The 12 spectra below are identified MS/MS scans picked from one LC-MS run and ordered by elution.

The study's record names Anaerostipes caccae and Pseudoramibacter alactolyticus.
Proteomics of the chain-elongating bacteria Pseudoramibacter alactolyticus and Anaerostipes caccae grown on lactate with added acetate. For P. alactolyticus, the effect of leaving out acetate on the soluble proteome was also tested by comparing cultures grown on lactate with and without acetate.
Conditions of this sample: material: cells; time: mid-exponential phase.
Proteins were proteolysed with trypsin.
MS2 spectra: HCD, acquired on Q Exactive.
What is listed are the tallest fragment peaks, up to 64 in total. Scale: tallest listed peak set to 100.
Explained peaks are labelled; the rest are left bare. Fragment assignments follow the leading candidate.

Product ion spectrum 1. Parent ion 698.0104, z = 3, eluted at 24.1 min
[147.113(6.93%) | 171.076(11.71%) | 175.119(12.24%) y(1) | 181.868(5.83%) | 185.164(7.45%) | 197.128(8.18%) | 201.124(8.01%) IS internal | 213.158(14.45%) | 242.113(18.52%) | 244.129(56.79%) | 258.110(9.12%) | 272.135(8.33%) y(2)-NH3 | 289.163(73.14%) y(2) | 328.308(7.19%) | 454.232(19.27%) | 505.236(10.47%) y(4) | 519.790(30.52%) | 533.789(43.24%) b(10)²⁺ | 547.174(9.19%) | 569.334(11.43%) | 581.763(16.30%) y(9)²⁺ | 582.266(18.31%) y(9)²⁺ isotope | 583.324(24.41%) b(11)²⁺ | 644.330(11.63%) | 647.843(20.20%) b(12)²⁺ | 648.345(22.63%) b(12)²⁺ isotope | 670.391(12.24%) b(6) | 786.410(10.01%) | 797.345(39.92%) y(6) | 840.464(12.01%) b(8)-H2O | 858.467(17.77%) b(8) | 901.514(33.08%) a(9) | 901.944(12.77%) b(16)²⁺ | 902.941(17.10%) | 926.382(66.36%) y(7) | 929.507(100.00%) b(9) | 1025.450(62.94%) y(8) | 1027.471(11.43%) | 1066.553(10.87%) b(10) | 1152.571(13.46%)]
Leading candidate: ERGITISTAHVEYETDNR via the M+1 peak
Confidence: 0.99

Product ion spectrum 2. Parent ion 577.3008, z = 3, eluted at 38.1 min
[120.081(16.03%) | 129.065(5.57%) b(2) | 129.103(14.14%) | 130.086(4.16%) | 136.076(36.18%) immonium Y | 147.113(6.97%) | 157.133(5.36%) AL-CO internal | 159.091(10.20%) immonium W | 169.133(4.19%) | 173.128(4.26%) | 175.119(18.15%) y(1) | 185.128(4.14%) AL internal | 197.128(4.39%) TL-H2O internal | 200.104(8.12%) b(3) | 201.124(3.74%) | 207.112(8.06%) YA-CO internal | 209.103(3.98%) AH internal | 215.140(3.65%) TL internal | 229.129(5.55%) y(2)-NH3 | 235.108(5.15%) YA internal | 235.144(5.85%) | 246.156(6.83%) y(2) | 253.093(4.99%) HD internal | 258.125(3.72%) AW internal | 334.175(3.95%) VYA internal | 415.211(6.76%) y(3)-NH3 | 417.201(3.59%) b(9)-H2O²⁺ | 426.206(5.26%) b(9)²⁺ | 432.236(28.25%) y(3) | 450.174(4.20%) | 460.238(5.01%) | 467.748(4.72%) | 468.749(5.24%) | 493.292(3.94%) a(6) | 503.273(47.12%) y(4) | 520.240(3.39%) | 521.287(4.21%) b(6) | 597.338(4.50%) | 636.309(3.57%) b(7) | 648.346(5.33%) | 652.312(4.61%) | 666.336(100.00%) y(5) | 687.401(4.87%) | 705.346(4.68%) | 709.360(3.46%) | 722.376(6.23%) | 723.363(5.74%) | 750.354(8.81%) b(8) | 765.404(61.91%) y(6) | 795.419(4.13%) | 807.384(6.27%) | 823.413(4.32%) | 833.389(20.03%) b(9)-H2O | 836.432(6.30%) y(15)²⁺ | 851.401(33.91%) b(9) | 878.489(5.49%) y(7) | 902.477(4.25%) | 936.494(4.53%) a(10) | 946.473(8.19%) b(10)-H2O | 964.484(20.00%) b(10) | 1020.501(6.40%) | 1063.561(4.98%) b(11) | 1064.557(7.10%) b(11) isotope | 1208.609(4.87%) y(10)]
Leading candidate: GAALAHDNTLVYAWAR via the M+1 peak
Confidence: 0.99

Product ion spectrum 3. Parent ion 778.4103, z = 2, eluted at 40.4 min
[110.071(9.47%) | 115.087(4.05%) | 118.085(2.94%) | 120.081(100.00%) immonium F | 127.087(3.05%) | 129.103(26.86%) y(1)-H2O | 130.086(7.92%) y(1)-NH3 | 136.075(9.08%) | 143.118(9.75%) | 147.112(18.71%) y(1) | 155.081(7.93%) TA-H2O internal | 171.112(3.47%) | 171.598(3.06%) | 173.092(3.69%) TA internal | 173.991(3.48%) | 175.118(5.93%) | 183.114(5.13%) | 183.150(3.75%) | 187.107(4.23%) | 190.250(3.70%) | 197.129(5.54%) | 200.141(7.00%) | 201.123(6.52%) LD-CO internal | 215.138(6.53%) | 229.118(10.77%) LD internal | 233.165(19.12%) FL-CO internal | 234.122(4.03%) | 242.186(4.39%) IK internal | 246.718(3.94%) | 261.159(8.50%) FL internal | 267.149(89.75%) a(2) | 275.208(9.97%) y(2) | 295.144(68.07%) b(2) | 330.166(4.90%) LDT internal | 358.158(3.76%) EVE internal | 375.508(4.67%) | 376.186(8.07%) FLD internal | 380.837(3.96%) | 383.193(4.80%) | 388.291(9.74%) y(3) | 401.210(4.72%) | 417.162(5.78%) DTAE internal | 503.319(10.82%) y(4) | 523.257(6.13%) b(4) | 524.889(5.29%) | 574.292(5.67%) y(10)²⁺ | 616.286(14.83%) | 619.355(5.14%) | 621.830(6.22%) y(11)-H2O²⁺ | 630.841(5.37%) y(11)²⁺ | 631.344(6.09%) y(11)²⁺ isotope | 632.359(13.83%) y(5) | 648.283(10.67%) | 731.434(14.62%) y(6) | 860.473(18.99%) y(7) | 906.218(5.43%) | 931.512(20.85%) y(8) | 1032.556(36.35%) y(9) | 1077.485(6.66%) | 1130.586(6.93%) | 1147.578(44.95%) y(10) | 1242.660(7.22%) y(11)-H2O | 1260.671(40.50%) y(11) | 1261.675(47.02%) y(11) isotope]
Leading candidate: FFLDTAEVEDIKK via the M+1 peak
Confidence: 0.99

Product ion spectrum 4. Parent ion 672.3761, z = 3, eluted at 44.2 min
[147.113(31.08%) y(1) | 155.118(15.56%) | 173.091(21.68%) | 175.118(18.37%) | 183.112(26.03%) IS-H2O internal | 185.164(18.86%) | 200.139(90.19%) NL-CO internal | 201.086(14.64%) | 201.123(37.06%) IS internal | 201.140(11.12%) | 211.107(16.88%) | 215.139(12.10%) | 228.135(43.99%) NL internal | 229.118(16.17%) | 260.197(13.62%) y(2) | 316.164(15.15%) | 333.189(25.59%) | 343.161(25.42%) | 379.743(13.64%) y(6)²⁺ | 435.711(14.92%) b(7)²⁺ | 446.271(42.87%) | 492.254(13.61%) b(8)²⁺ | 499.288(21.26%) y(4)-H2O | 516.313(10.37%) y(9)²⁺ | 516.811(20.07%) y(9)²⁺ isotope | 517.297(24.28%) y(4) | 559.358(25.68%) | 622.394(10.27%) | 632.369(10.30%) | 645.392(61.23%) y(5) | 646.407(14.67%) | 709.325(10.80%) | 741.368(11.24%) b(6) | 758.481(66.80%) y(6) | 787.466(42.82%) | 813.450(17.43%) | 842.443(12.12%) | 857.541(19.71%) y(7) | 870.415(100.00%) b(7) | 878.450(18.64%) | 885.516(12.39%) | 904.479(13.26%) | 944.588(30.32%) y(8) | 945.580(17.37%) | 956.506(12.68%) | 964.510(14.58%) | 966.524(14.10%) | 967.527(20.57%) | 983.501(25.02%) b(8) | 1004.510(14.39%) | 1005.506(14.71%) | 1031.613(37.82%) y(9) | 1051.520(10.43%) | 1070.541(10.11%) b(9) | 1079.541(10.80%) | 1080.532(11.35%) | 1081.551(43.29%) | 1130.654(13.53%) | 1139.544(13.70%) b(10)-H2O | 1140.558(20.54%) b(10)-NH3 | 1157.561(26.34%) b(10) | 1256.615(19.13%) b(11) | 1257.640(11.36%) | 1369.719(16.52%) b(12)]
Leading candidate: MNLRPEEISSVIKEQIK via the M+1 peak
Confidence: 0.99

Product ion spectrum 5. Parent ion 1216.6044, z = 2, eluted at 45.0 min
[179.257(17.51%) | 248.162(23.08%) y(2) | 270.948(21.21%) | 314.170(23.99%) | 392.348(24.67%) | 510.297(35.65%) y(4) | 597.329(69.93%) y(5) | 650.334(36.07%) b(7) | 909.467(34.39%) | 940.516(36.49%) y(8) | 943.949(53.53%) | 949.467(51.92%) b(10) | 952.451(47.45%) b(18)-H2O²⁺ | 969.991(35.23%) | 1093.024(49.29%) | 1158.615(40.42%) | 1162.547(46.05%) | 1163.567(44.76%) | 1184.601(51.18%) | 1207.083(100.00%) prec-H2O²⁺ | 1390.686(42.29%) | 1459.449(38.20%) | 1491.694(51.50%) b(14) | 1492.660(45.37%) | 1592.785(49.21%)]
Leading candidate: EIGGHGVGLEFHEEPFVSYVTK via the M+1 peak
Confidence: 0.90

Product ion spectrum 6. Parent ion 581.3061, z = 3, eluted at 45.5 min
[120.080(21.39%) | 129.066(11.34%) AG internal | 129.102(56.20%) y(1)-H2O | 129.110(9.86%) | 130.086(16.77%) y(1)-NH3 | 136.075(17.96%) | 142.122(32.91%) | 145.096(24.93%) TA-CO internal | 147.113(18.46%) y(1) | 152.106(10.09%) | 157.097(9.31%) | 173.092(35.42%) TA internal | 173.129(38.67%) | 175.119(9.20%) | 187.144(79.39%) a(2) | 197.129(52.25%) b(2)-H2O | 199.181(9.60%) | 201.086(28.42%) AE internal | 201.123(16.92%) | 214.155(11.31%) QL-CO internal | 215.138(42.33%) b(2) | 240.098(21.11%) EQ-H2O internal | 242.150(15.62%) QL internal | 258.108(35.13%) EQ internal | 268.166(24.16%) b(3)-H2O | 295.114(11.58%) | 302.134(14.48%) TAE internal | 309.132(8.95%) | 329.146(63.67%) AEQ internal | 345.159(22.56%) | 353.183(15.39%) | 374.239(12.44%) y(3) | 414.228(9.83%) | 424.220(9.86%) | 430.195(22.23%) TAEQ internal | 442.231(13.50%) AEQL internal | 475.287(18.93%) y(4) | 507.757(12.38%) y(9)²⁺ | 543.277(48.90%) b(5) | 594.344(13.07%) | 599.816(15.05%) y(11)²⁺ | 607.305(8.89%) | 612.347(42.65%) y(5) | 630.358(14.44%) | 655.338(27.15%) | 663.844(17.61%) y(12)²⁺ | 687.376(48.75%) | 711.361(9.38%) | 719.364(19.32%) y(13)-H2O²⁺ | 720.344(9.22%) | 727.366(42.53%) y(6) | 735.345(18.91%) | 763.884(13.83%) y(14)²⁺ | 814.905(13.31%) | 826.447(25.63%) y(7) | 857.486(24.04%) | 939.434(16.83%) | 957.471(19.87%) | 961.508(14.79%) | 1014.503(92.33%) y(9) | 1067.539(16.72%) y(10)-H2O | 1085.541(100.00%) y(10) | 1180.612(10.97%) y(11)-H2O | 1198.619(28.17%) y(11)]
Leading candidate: ITAEQLAGMVDHTNLK via the M+1 peak
Confidence: 0.99

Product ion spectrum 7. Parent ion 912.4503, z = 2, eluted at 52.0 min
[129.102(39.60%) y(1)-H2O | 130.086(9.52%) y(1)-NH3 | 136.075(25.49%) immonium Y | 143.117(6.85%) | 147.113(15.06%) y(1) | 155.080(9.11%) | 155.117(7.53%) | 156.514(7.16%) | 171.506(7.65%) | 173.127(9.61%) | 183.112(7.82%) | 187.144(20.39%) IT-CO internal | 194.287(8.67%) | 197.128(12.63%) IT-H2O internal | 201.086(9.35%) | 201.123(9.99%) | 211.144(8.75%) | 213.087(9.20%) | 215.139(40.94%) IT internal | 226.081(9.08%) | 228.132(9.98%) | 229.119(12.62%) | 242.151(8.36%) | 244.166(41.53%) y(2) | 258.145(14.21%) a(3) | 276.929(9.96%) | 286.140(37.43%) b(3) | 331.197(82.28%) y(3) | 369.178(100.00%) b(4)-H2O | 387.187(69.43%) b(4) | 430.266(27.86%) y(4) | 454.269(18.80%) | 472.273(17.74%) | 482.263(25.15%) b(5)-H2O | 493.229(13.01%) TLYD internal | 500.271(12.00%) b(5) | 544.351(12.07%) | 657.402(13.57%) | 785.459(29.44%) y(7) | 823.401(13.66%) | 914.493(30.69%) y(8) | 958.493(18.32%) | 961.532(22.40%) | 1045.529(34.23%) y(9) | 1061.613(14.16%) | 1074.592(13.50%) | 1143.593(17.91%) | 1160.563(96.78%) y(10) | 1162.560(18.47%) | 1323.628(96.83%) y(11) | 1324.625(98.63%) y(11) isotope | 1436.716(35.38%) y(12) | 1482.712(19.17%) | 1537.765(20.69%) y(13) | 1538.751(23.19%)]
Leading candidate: DGITLYDMEQNIVSPK via the M+1 peak
Confidence: 0.99

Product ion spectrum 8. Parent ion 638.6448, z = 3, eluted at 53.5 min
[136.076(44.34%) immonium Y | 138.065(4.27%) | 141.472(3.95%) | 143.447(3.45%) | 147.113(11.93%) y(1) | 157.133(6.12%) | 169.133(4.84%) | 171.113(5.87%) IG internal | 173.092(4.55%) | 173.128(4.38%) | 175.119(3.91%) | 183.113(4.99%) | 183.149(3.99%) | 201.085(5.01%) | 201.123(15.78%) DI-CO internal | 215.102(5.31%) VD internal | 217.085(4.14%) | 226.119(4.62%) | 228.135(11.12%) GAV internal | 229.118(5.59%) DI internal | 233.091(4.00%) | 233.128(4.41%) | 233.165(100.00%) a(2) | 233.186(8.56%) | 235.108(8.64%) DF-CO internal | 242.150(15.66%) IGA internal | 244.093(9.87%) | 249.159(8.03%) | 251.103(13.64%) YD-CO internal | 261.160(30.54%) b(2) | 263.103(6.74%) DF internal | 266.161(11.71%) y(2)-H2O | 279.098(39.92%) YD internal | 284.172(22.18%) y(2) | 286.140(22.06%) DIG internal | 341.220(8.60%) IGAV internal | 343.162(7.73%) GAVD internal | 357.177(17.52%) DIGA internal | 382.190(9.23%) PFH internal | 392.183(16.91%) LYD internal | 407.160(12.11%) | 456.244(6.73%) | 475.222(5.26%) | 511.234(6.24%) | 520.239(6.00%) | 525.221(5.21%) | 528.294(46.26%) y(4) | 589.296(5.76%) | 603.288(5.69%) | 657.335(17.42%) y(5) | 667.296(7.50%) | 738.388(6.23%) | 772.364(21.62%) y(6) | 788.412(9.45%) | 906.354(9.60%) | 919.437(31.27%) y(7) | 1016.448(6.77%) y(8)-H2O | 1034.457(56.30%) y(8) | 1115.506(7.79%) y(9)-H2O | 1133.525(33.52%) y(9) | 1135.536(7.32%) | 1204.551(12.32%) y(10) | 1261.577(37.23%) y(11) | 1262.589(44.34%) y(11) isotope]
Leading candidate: FLYDIGAVDFDEPFHK via the M+1 peak
Confidence: 0.99

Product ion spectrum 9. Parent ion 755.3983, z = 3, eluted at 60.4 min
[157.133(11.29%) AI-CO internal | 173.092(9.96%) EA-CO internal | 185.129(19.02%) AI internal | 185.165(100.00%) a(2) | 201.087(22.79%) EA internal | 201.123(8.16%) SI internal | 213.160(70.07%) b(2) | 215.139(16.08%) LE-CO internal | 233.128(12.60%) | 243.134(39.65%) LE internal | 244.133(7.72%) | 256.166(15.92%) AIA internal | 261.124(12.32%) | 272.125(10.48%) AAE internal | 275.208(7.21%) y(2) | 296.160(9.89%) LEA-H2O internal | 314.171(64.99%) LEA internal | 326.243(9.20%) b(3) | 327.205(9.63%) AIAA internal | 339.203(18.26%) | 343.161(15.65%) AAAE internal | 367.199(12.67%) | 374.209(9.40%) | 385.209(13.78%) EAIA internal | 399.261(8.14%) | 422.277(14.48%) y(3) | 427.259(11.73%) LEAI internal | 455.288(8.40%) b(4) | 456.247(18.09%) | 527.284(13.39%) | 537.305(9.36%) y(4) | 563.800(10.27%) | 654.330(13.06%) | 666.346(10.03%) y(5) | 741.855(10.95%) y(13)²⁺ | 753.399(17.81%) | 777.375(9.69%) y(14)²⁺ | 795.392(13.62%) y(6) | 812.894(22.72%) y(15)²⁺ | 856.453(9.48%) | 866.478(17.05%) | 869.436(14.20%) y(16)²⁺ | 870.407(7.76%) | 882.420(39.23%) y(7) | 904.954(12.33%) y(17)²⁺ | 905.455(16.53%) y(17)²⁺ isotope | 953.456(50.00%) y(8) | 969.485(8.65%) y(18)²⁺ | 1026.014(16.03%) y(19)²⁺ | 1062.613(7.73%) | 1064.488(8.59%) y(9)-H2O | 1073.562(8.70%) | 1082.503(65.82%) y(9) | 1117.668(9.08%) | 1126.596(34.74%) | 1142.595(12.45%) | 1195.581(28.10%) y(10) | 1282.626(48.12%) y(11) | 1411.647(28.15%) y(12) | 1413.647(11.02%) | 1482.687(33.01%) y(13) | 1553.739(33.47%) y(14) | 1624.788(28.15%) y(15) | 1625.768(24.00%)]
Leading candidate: LVLEAIAAAESIEASEEDFKK via the M+1 peak
Confidence: 0.99

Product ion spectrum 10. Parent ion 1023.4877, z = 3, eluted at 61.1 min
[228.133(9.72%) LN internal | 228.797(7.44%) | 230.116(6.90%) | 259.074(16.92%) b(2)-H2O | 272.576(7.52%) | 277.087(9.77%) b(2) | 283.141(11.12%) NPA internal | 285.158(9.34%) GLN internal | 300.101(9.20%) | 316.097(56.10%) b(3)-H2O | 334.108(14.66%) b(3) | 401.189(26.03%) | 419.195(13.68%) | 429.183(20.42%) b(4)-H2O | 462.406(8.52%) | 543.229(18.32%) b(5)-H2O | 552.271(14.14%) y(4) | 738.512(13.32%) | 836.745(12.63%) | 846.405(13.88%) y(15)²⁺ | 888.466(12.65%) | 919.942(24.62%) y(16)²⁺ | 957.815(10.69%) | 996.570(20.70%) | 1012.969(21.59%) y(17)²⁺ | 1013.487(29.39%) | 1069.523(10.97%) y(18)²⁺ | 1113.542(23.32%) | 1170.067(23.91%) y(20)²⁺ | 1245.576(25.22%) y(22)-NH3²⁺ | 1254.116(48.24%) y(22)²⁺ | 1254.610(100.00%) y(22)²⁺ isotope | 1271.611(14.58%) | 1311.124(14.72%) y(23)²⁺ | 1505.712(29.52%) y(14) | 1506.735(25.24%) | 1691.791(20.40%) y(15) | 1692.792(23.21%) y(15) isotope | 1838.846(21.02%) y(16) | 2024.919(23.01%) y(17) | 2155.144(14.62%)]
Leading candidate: EM(ox)GLNPANSIWFWGAGTRPALDDFEEK via the M+1 peak
Confidence: 0.90

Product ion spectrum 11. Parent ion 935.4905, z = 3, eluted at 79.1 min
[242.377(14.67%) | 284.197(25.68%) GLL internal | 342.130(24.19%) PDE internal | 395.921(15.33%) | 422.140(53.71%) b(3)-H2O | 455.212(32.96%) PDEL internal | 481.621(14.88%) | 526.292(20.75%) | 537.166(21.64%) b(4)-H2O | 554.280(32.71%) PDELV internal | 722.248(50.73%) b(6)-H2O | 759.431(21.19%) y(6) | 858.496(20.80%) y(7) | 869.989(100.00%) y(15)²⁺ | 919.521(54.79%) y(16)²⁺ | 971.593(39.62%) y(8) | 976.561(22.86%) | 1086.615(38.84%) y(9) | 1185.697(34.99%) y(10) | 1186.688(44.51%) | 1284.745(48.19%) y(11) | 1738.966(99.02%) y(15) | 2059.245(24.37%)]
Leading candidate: EYM(ox)DQGLLVPDELVVDLVVDRIEK via the M+1 peak
Confidence: 0.90

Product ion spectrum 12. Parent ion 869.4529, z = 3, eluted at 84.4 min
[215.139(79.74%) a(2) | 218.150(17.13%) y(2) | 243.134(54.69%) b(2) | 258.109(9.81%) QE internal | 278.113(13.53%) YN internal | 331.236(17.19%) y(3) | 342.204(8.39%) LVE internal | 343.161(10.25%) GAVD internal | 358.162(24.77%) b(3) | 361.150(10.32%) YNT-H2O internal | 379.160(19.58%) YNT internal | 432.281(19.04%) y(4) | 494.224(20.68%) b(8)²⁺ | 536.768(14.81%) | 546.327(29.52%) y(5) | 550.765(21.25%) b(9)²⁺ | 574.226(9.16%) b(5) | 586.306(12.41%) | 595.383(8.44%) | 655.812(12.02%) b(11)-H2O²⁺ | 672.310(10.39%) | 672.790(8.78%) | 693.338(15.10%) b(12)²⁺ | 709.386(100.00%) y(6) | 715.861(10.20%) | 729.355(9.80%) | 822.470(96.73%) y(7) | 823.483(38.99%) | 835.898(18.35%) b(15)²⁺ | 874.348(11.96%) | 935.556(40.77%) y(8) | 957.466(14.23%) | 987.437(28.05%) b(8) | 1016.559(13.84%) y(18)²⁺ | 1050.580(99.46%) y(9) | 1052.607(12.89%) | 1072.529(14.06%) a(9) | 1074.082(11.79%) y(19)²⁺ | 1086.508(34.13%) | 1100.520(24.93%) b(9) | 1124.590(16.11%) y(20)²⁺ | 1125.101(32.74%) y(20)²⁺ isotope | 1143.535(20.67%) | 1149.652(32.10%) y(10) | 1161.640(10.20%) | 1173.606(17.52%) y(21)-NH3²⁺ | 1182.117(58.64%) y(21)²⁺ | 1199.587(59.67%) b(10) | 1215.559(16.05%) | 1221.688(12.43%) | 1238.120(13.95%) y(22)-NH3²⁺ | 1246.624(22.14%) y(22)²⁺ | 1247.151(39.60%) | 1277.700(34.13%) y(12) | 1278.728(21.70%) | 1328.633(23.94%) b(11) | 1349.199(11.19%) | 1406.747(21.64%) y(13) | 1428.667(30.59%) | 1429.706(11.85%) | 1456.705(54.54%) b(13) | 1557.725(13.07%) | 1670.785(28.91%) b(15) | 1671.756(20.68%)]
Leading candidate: IEDTDQERLVEGAVDIIYNTLAK via the M+1 peak
Confidence: 0.99